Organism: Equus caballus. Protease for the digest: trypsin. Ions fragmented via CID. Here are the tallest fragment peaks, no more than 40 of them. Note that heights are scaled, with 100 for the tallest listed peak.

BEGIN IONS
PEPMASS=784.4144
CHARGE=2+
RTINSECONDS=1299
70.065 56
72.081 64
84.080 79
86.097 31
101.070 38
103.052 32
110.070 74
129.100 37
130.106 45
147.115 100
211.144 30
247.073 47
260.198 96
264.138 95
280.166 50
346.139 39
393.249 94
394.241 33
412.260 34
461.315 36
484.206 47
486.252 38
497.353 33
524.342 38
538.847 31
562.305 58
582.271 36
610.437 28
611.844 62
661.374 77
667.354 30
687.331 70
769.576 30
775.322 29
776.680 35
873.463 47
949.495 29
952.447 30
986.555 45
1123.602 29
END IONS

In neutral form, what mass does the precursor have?
1566.814 Da, which is the difference m/z − 1.00728 multiplied by 2.

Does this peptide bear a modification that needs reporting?
The answer is no.

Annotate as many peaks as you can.
147.12 → y1
260.20 → y2
873.46 → y7
986.56 → y8
1123.60 → y9
562.31 → y9 2+
611.84 → y10 2+
661.37 → y11 2+
247.07 → b2
346.14 → b3
582.27 → b5
952.45 → b8
129.10 → y1-H2O
72.08 → imm(V)
84.08 → imm(K-NH3)
86.10 → imm(L/I)
101.07 → imm(Q)
110.07 → imm(H)

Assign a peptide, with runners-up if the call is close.
MDVVHLQEQLDLK (prob. 99%)

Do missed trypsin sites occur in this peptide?
No.

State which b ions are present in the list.
b2, b3, b5 and b8.